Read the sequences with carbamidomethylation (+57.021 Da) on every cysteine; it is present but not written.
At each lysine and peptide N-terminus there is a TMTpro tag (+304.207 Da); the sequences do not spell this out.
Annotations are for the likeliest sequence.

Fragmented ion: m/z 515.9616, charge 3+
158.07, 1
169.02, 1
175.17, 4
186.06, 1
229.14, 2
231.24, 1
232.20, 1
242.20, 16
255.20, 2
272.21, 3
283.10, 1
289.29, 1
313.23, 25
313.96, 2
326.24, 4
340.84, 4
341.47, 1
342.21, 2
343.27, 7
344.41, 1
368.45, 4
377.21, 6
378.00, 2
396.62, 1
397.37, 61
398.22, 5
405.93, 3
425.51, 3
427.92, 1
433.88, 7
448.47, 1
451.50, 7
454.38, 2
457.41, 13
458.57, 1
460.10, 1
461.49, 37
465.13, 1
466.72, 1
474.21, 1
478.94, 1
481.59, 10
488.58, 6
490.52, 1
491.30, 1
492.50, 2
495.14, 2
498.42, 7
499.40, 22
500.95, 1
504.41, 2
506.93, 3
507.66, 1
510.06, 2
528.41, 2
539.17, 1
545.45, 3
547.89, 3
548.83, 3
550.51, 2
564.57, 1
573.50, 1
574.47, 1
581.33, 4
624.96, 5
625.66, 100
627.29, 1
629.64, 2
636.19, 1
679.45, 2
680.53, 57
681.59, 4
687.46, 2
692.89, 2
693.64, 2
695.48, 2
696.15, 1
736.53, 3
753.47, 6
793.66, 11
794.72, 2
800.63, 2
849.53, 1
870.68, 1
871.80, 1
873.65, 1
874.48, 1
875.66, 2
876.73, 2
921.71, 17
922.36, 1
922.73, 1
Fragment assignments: 175.17 [y1 +R], 457.41 [y4 +PQG], 625.66 [y6 +PA], 313.23 [y6^2], 753.47 [y7 +Q], 377.21 [y7^2], 433.88 [y8^2 +L], 581.33 [b2 +EF], 680.53 [b3 +V], 793.66 [b4 +L], 397.37 [b4^2], 921.71 [b5 +Q], 461.49 [b5^2], 545.45 [b7^2 +PA], 343.27 [y3-NH3], 458.57 [y4 iso1], 681.59 [b3 iso1], 794.72 [b4 iso1]
Top candidate: EFVLQPAPQGR
Posterior probability: 0.99
PTMs: only the fixed ones | Calculated mass: 1544.8636 Da | Error: -0.4 ppm | Intensity explained: 65% | Backbone bonds with an ion: 6 of 10 | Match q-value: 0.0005 | Source protein: Tubby-related protein 1 (Tulp1, Q9Z273) | Protein positions: 294-304 | Precursor neutral mass: 1544.863 Da | Residues whose order the peaks leave open: E1-F2, P6-A7, P8-G10

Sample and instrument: Source species: Mus musculus. Recorded for this sample: material: retina; mixed conditions: nine mouse strains at 4, 12 and 18 months, both sexes, plus pooled carrier channel. Proteolysis was carried out with trypsin. Note that the data were acquired on Orbitrap Eclipse with CID fragmentation. Expect fragment mass errors of up to 0.5 m/z.